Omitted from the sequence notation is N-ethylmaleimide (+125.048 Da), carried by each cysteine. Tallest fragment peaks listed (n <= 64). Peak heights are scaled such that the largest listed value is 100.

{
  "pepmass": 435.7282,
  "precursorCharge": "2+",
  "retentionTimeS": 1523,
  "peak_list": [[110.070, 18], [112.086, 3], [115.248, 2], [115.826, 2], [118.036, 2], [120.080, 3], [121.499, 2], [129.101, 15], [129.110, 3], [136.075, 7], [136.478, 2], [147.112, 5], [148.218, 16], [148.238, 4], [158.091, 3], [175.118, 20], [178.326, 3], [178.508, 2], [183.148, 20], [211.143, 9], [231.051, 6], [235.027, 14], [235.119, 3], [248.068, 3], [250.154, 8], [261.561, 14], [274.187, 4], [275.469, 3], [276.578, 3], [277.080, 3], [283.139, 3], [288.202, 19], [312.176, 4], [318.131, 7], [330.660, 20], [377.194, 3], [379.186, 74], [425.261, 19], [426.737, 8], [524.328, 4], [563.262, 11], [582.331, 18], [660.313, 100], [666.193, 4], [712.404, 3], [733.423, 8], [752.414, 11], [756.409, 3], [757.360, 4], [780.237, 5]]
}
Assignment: LPPGEAMR [very likely, 90%]
PTMs: none
Error: -1.2 ppm
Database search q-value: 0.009
Measured neutral mass: 869.442 Da
Stretches of unproven order: G4-E5, A6-M7
Peak assignments: 660.313 y6 | 379.186 y7(2+) | 330.660 y6(2+) | 175.118 y1 | 183.148 a2 | 563.262 y5 | 211.143 b2 | 757.360 y7 | 377.194 y3 | 158.091 y1-17 | 112.086 imm R-17

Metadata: Species in the dataset: Yarrowia lipolytica and Rhodotorula toruloides. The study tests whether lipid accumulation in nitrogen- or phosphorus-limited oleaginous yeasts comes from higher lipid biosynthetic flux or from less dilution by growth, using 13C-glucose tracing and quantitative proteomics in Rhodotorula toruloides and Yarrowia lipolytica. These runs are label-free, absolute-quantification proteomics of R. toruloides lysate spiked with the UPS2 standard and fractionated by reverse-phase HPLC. Sample conditions: strain: IFO0880; material: cells; method: label-free data-dependent acquisition, Orbitrap Fusion Lumos. Digestion protease: trypsin. Fragmentation type: HCD.